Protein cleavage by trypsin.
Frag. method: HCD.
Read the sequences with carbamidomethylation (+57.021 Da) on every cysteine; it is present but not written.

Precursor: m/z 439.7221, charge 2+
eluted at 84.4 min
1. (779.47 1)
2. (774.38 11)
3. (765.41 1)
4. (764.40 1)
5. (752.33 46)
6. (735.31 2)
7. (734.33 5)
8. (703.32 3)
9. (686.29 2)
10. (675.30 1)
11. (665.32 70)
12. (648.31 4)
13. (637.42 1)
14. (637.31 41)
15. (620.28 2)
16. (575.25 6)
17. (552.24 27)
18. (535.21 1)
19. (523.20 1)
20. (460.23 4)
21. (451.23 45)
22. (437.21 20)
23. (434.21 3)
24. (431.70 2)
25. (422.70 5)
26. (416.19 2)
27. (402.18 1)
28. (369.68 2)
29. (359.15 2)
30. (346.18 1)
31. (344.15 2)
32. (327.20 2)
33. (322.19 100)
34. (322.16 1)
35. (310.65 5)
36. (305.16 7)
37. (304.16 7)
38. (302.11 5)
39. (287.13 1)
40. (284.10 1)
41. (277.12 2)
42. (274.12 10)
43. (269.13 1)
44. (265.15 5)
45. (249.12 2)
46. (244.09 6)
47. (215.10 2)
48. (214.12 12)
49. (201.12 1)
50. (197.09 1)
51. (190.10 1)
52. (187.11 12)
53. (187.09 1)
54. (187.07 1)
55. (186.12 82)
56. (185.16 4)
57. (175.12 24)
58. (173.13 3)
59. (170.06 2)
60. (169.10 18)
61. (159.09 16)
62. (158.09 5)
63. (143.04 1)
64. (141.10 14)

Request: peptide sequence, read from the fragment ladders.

A neutral mass of 877.430 Da follows from the precursor at m/z 439.7221 with charge 2+.

From the C-terminus, the y series, with water plus one proton (19.018) as its origin:
y1 175.12: +156.10 = R
y2 322.19: +147.07 = F
y3 437.21: +115.02 = D
y4 552.24: +115.03 = D
y5 665.32: +113.08 = L/I
y6 764.40: +99.08 = V
The whole peptide (MH+) lies 114.04 above the last y ion, matching N

b series, read from the N-terminus, starting from a proton (1.007):
b2 214.12: +213.11 = possibly G + R, or N + V (order not shown)
b3 327.20: +113.08 = L/I

Peptide match NVIDDFR; calc. mass 877.429 Da. These steps cannot tell L from I.

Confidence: near certain
Ion assignments: y1-17 158.09, y1 175.12, a2 186.12, b2-17 197.09, b2 214.12, y2-17 305.16, y2 322.19, b3 327.20, IDD internal 344.15, y3 437.21, y4-17 535.21, y4 552.24, y5 665.32, y6 764.40
Looks chimeric with: GADWFER, 2+, precursor 440.70. Ions: b3 244.09, y2 304.16, y3 451.23, y4 637.31, y5 752.33